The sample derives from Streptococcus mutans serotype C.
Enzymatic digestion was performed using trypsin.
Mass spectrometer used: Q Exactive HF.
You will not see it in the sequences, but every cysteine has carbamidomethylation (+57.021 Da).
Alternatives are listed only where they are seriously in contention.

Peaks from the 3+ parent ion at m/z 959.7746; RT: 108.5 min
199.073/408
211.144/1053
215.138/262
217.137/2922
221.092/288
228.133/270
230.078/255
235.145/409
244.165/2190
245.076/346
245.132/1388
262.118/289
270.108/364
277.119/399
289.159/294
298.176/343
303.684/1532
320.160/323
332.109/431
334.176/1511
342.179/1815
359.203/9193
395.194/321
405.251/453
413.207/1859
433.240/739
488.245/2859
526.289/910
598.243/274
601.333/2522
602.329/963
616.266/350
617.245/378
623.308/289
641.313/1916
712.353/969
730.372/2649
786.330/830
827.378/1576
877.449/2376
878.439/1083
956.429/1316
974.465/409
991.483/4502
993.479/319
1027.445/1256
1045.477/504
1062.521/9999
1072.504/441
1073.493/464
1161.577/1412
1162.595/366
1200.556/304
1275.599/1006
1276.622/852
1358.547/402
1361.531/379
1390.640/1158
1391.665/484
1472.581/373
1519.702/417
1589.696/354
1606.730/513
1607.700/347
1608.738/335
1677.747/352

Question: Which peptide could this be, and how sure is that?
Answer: MLPISDLDADEASEDNVANFELEPSR
Reliability: very strong, 99%

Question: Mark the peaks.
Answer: y9+ at 1062.521; y3+ at 359.203; y8+ at 991.483; a2+ at 217.137; y4+ at 488.245; y6+ at 730.372; y5+ at 601.333; y7+ at 877.449; internal PISDLD at 641.313; b3+ at 342.179; y10+ at 1161.577; b2+ at 245.132; internal LP at 211.144; internal PISDL at 526.289; y14+ at 1606.730; internal SED at 332.109; y13+ at 1519.702; y8-NH3+ at 974.465; internal FE at 277.119; y14-NH3+ at 1589.696; internal DE at 245.076; internal PIS at 298.176; b11+ at 1200.556; internal NF at 262.118; internal DN at 230.078

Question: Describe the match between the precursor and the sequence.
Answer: Since the calculated m/z is 959.7747, the error works out to -0.1 ppm.

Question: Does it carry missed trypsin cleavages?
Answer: It has none.

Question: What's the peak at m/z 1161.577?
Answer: That's y10+ at m/z 1161.577, in other words the last 10 residues (VANFELEPSR), charge 1+.